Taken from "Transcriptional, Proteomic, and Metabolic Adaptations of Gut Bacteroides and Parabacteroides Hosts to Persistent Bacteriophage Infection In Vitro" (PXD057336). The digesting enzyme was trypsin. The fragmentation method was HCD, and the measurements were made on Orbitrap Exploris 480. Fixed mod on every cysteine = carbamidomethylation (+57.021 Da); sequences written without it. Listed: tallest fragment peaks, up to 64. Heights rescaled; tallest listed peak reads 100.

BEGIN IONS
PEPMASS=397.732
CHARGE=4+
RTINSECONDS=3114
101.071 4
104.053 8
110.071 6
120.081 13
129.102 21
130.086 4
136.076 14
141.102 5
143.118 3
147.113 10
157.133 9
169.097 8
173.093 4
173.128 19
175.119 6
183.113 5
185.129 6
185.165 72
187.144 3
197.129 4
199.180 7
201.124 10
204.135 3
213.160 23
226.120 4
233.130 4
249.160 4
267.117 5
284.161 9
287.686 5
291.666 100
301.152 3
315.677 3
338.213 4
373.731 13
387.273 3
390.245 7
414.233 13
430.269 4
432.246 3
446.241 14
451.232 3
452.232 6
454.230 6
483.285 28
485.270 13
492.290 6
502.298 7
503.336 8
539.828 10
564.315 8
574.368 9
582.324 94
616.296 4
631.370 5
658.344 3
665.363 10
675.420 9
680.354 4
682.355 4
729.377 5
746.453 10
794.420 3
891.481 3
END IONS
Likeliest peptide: LTKDEAAIATALSKR
Posterior probability: 90%
Other candidates: -
Modified residues: none
Elemental formula: C68H122N20O23
Calculated monoisotopic mass: 1586.8992 Da
Intensity explained: 12%
Cleavages seen: 8 of 14
Neutral mass: 1586.899 Da
Peak annotations:
175.119 → y1
390.245 → y3
503.336 → y4
574.368 → y5
287.686 → y5 2+
675.420 → y6
338.213 → y6 2+
746.453 → y7
373.731 → y7 2+
430.269 → y8 2+
658.344 → b6
729.377 → b7
197.129 → b2-H2O
187.144 → a2